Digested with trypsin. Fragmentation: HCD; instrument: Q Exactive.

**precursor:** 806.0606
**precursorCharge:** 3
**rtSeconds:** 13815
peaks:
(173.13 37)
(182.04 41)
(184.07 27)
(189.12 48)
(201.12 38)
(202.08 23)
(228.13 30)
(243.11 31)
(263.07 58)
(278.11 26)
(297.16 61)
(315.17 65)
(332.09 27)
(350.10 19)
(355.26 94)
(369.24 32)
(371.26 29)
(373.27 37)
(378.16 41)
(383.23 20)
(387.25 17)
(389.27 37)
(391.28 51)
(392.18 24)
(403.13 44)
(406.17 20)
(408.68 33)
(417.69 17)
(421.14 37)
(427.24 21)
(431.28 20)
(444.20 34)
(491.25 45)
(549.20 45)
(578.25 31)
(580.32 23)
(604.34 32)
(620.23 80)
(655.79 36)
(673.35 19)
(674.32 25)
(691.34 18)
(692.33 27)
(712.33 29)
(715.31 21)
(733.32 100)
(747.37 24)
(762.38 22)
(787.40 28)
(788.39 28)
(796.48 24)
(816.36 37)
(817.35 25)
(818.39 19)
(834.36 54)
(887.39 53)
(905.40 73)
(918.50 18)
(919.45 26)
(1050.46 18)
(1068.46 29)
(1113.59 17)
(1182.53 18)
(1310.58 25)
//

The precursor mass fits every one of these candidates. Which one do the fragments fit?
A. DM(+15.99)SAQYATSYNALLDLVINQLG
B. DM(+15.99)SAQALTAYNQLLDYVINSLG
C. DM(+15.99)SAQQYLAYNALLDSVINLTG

B: DM(+15.99)SAQALTAYNQLLDYVINSLG.

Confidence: firm, 99%
Fragment annotation:
- b7, 733.32
- b6, 620.23
- b9, 905.40
- internal INS, 315.17
- internal INS-H2O, 297.16
- b2, 263.07
- b8, 834.36
- b9-H2O, 887.39
- y2, 189.12
- internal LDYV, 491.25
- b5, 549.20
- b4-H2O, 403.13
- internal DYV, 378.16
- b4, 421.14
- b8-H2O, 816.36
- b10, 1068.46
- b3-H2O, 332.09
- b12, 1310.58
- internal LDY, 392.18
- b7-H2O, 715.31
- internal YNQ, 406.17
- b3, 350.10
- b10-H2O, 1050.46